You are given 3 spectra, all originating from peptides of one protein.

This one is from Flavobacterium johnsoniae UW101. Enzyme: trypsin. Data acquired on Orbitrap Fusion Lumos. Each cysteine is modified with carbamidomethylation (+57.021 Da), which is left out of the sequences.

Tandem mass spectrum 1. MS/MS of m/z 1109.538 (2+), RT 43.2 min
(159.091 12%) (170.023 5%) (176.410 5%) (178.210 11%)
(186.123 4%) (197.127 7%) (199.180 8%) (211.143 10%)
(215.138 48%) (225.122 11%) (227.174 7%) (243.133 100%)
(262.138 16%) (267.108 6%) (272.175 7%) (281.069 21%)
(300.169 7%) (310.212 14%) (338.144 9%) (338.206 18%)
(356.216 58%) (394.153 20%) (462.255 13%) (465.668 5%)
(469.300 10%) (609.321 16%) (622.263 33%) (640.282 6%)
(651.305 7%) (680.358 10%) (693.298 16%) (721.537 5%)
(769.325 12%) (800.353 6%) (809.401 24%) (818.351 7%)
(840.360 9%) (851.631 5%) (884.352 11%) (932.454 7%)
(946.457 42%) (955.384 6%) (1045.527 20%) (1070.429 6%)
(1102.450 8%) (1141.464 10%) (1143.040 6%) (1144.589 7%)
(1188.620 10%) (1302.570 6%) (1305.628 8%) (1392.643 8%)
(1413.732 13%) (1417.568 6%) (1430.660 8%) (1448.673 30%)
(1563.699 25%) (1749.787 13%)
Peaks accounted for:
  262.138 y_2
  462.255 y_4
  609.321 y_5
  680.358 y_6
  809.401 y_7
  946.457 y_8
  1045.527 y_9
  1144.589 y_10
  1448.673 y_13
  1563.699 y_14
  1749.787 y_15
  243.133 b_2
  356.216 b_3
  469.300 b_4
  1430.660 y_13-H2O
  225.122 b_2-H2O
  338.206 b_3-H2O
  215.138 a_2
  199.180 LI-CO internal
  227.174 LI internal
  267.108 HE internal
  272.175 LW-CO internal
  300.169 LW internal
  338.144 HEA internal
  159.091 imm(W)
Top candidate: ELILWDGSCVVHEAFSLDK
How sure: 0.99

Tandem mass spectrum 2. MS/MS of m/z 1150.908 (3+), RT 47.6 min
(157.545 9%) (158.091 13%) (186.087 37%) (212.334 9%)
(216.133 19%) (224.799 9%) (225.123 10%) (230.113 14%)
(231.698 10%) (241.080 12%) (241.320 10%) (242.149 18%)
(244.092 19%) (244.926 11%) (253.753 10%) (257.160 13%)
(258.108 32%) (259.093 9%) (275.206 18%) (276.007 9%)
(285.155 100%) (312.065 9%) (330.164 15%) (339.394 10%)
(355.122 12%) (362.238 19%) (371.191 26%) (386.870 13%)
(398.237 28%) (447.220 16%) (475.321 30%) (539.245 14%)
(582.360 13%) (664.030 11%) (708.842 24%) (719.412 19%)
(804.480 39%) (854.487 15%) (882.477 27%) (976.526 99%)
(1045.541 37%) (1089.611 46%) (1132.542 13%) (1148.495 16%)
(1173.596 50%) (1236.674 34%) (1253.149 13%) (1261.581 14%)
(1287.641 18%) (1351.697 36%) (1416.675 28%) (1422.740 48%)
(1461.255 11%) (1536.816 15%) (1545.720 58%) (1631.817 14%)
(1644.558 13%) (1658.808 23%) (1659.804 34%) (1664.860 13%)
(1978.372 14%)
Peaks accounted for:
  275.206 y_2
  362.238 y_3
  475.321 y_4
  804.480 y_7
  976.526 y_9
  1089.611 y_10
  1236.674 y_11
  1351.697 y_12
  1422.740 y_13
  1664.860 y_15
  186.087 b_2
  285.155 b_3
  398.237 b_4
  582.360 b_6
  719.412 b_7
  882.477 b_8
  1045.541 b_9
  1173.596 b_10
  1287.641 b_11
  1416.675 b_12
  708.842 b_12^2+
  1545.720 b_13
  1658.808 b_14
  158.091 a_2
  257.160 a_3
  854.487 a_8
  216.133 SK internal
  230.113 QE-CO internal
  241.080 EE-H2O internal
  242.149 IQ internal
  244.092 NE internal
  258.108 QE internal
  259.093 EE internal
  330.164 SLE internal
  371.191 EIQ internal
  447.220 IADF internal
  1659.804 b_14 isotope
Top candidate: NAVILAHYYQNEEIQEIADFIGDSLELSKK
How sure: 0.99

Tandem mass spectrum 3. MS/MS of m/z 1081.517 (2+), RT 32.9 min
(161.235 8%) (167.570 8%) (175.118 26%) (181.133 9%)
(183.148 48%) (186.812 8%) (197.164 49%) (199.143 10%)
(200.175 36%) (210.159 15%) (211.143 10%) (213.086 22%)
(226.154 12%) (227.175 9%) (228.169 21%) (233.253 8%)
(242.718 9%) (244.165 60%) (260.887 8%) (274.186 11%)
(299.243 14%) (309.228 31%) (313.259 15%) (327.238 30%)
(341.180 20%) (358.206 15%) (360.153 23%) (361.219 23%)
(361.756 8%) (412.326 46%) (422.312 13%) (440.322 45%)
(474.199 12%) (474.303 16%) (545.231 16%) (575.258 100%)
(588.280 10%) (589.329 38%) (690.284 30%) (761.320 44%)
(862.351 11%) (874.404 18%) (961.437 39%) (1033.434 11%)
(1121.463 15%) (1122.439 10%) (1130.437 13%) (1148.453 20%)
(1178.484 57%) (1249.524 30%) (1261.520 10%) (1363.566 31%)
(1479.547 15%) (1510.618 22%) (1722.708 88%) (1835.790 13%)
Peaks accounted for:
  244.165 y_2
  358.206 y_3
  575.258 y_5
  690.284 y_6
  761.320 y_7
  874.404 y_8
  961.437 y_9
  1121.463 y_10
  1178.484 y_11
  1249.524 y_12
  1363.566 y_13
  1722.708 y_16
  1835.790 y_17
  228.169 b_2
  327.238 b_3
  440.322 b_4
  226.154 y_2-H2O
  341.180 y_3-NH3
  210.159 b_2-H2O
  211.143 b_2-NH3
  309.228 b_3-H2O
  422.312 b_4-H2O
  200.175 a_2
  299.243 a_3
  412.326 a_4
  199.143 VV internal
  213.086 PD internal
  360.153 PDF internal
  474.199 PDFN internal
  545.231 PDFNA internal
Top candidate: KVVLPDFNAGCSLADGCNPK
How sure: 0.99

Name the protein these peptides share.
Quinolinate synthase (nadA, A5FCK1).

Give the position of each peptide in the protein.
NAVILAHYYQNEEIQEIADFIGDSLELSKK (18-47), KVVLPDFNAGCSLADGCNPK (76-95), ELILWDGSCVVHEAFSLDK (164-182).

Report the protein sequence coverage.
22% (69 of 310 residues).